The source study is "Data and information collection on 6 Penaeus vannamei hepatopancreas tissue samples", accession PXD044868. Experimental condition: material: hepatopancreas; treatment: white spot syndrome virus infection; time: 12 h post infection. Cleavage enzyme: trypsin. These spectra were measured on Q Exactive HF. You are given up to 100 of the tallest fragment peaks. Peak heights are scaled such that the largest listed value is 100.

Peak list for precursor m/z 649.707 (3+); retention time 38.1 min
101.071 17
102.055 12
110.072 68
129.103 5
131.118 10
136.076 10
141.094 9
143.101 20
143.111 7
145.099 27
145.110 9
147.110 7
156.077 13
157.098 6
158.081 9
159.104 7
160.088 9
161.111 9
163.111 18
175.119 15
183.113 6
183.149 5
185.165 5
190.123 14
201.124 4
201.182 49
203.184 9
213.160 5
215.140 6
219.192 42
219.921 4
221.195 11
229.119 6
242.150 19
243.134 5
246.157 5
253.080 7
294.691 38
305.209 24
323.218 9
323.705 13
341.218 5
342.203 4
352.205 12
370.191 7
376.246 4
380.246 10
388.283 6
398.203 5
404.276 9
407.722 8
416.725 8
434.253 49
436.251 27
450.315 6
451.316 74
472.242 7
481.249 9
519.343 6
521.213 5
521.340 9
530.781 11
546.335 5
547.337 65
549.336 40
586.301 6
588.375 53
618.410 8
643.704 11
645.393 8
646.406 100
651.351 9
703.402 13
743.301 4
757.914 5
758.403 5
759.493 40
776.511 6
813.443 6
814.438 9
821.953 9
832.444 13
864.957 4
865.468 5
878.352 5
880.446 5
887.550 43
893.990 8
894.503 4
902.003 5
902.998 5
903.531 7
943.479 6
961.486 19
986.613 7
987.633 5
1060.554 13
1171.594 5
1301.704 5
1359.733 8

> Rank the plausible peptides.
(+304.21)-ELVLQVEEDHK(+304.21)
Certainty: high
Close rivals: none found

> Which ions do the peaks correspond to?
ion	m/z
y1	451.316
y2	588.375
y2^2	294.691
y3	703.402
y3^2	352.205
y4	832.444
y4^2	416.725
y5	961.486
y5^2	481.249
y6	1060.554
y6^2	530.781
y8	1301.704
y8^2	651.351
b1	434.253
b2	547.337
b3	646.406
b4	759.493
b5	887.550
b6	986.613
b9	1359.733
y4-H2O	814.438
y4-H2O^2	407.722
y5-H2O	943.479
y5-H2O^2	472.242
y7-NH3	1171.594
y7-NH3^2	586.301
a2	519.343
a3	618.410
precursor-H2O^3	643.704
int LV-CO	185.165
int VE-CO	201.124
int LV	213.160
int VE	229.119
int LQ	242.150
int VLQ	341.218
immonium Q	101.071
immonium E	102.055
immonium H	110.072
tag ion	305.209

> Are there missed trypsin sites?
There are none.

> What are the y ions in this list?
y1, y2, y3, y4, y5, y6 and y8.

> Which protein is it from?
Paramyosin (C7M84_006921, A0A3R7QCP1), residues 727 to 737.